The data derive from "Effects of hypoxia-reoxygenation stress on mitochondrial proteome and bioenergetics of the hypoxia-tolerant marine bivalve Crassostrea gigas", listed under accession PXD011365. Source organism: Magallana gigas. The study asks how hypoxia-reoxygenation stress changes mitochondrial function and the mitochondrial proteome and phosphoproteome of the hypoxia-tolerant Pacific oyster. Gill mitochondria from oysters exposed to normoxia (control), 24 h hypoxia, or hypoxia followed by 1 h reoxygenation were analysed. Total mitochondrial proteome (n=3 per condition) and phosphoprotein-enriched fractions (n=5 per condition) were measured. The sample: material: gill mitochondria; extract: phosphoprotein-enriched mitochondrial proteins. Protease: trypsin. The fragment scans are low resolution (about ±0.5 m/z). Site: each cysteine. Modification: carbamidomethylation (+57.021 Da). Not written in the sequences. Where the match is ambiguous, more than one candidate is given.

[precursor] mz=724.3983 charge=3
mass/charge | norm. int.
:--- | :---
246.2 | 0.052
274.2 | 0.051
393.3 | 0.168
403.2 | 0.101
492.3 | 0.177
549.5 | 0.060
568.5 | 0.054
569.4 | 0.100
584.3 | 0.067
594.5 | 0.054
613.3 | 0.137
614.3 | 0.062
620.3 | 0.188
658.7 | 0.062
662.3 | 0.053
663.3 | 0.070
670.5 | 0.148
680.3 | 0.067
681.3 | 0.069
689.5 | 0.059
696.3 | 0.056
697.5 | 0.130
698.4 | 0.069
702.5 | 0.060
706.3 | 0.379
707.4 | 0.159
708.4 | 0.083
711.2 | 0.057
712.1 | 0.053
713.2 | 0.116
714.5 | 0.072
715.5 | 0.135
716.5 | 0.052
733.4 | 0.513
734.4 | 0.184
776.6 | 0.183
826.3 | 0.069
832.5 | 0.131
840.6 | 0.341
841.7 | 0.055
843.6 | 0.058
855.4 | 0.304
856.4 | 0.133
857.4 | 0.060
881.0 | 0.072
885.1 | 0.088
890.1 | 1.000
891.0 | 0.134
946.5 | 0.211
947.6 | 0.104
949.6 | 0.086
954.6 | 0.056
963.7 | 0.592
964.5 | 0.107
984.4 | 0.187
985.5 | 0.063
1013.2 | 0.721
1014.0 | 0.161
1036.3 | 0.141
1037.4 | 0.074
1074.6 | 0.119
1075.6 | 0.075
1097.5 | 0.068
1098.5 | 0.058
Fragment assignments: 393.3 -> y3, 492.3 -> y4, 620.3 -> y5, 733.4 -> y6, 832.5 -> y7, 946.5 -> y8, 1074.6 -> y9, 594.5 -> y10++, 885.1 -> y15++, 949.6 -> y16++, 274.2 -> b2, 403.2 -> b3, 613.3 -> b5, 855.4 -> b7, 984.4 -> b8, 1097.5 -> b9, 670.5 -> b11++, 776.6 -> b13++, 840.6 -> b14++, 890.1 -> b15++, 963.7 -> b16++, 1013.2 -> b17++, 881.0 -> b15-H2O++, 954.6 -> b16-H2O++, 614.3 -> b5 isotope, 734.4 -> y6 isotope, 856.4 -> b7 isotope, 947.6 -> y8 isotope, 985.5 -> b8 isotope, 1075.6 -> y9 isotope, 1098.5 -> b9 isotope
Candidate: LCEPLLEEIQNVLQVFVK
How sure: 99%
Competing matches: none
Formula: C99H163N23O29S; Calculated monoisotopic mass: 2170.1708 Da; Explained intensity: 68%; Bonds covered: 14 of 17; Protein match: Platelet-activating factor acetylhydrolase IB subunit beta (CGI_10028126, K1QNQ0); Organism: Magallana gigas